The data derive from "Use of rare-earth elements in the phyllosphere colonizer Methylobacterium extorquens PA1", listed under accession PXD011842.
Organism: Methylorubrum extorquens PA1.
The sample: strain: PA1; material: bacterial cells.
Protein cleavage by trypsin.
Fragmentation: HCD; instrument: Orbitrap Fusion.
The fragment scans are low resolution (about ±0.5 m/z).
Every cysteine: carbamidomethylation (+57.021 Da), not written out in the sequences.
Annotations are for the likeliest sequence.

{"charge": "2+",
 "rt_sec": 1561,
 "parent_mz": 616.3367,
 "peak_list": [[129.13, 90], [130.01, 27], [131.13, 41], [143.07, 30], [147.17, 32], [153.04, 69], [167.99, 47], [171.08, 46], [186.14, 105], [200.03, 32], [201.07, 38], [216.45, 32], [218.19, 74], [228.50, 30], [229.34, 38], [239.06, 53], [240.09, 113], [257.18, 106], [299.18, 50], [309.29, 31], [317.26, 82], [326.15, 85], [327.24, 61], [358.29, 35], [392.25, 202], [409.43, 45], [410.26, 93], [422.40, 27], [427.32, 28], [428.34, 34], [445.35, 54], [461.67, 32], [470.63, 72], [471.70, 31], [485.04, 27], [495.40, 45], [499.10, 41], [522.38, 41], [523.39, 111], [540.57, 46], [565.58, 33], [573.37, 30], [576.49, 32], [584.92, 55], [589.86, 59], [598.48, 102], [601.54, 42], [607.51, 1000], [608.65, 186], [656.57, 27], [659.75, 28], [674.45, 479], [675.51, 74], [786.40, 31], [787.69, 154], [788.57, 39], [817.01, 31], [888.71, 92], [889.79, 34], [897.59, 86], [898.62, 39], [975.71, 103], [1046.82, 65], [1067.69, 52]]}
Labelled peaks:
y1 +K: 147.17
y2 +A: 218.19
y3 +V: 317.26
y5 +QQ: 573.37
y6 +T: 674.45
y8 +TI: 888.71
y9 +S: 975.71
y10 +A: 1046.82
b2 +QG: 186.14
b3 +A: 257.18
y1-H2O: 129.13
y6-H2O: 656.57
b3-NH3: 240.09
b4-H2O: 326.15
b9-H2O: 897.59
b11-H2O: 1067.69
a3: 229.34
y7 or b8: 787.69
prec-H2O(2+): 607.51
y6 13C: 675.51
y8 13C: 889.79
Ranking:
#1 QGASTITQQVAK | high
Elemental formula: C51H90N16O19
Theoretical neutral mass: 1230.6568 Da
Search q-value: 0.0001
Precursor neutral mass: 1230.659 Da